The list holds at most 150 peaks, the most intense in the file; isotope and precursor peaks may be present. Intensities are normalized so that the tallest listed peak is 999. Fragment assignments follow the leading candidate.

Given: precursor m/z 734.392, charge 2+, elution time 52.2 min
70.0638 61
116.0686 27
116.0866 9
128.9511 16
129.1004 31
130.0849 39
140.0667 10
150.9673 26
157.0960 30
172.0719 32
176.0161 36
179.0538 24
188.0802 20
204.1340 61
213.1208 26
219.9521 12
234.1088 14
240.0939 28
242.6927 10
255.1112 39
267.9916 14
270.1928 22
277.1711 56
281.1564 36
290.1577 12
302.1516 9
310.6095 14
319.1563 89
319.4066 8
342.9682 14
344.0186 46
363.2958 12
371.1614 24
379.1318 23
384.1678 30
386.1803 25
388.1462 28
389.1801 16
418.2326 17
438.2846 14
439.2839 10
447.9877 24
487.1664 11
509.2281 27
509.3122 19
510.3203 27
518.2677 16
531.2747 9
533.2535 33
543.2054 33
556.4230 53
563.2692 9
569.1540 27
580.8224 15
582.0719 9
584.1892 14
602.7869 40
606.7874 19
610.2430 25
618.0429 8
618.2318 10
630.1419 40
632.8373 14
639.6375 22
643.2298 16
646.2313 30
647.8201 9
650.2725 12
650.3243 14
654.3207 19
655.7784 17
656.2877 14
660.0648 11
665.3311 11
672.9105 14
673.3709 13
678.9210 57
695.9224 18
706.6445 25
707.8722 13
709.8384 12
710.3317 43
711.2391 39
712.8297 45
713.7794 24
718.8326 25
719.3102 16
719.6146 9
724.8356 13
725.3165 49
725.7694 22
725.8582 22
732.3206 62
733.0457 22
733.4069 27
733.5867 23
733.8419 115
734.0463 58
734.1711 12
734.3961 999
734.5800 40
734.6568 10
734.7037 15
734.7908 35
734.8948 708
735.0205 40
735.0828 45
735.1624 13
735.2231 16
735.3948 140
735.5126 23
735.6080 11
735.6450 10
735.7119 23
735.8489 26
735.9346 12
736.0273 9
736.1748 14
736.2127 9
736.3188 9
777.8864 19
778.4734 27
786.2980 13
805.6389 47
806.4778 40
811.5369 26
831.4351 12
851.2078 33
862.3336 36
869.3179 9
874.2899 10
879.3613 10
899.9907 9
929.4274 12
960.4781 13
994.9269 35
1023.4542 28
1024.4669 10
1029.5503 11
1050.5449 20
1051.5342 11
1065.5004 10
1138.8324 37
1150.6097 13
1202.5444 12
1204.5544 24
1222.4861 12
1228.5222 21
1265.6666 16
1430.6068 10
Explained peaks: 734.3961 = prec++, 319.1563 = y(3)+, 70.0638 = immonium P, 204.1340 = y(2)+, 806.4778 = b(8)+, 130.0849 = y(1)-NH3+, 533.2535 = y(5)+, 129.1004 = y(1)-H2O+, 270.1928 = b(2)+, 1050.5449 = b(10)+, 509.3122 = b(5)+, 418.2326 = y(4)+, 632.8373 = b(12)++, 438.2846 = b(4)+, 647.8201 = y(13)-NH3++
Sequence: RLPAAPSLEDVDGK (99%)
Mods: none
Chemical formula: C63H106N18O22
Monoisotopic mass: 1466.7729 Da
Protein match: Chromosomal protein MC1 (HFX_1492, I3R4P0)
Protein positions: 38-51
Species: Haloferax mediterranei
Precursor neutral mass: 1466.769 Da

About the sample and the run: Sample: Haloferax mediterranei ATCC 33500. Experimental condition: strain: R-4 (ATCC 33500); material: membrane fraction (detergent micelles); genotype: wild type; treatment: anaerobic with 50 mM nitrate (denitrifying); time: 6 days anaerobic incubation; medium: 20% salt water with 0.5% yeast extract; extract: Triton X-100 solubilised membrane proteins; method: reversed-phase peptide LC, positive ESI QTOF, Auto MS/MS. The digest was prepared with trypsin. Fragmentation by CID.